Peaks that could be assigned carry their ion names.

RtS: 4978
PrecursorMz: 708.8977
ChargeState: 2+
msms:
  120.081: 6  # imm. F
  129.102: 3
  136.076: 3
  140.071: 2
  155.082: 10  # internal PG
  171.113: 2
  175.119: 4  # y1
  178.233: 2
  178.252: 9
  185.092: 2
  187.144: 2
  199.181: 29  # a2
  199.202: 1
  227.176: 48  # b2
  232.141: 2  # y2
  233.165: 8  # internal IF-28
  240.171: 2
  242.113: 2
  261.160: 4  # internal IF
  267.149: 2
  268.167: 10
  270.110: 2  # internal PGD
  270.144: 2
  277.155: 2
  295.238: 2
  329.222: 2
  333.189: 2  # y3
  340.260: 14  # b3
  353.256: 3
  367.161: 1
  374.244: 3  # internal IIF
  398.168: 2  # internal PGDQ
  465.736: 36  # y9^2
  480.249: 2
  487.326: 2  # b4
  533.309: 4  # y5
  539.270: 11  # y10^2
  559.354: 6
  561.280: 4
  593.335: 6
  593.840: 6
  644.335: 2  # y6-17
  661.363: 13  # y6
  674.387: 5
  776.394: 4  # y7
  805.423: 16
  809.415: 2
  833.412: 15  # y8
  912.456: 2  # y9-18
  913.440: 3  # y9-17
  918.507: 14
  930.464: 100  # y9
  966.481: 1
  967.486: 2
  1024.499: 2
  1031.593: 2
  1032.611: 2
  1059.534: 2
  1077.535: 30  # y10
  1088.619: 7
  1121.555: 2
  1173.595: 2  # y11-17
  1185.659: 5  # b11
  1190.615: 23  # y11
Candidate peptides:
#1 LIIFPGDQSLTGR, probability 0.99
Mods: none | Calculated mass: 1415.7773 Da | Precursor error: +2.5 ppm | Explained intensity: 74% | Cleavages seen: 10 of 12 | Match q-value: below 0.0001 | Protein match: tRNA-2-methylthio-N(6)-dimethylallyladenosine synthase (miaB, Q2RJG3) | Location: 411-423 | Measured neutral mass: 1415.781 Da | Order not shown by the fragments: S9-L10
Probably co-isolated: ETPGLIMDTVALR, charge 2, m/z 708.38; its peaks: 559.354 y5, 674.387 y6, 805.423 y7, 918.507 y8, 1031.593 y9, 1088.619 y10

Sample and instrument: This sample is of Moorella thermoacetica ATCC 39073 origin. Recorded for this sample: strain: ATCC 39073. Digestion protease: trypsin. Spectra were acquired by HCD fragmentation; the instrument was Orbitrap Fusion Lumos.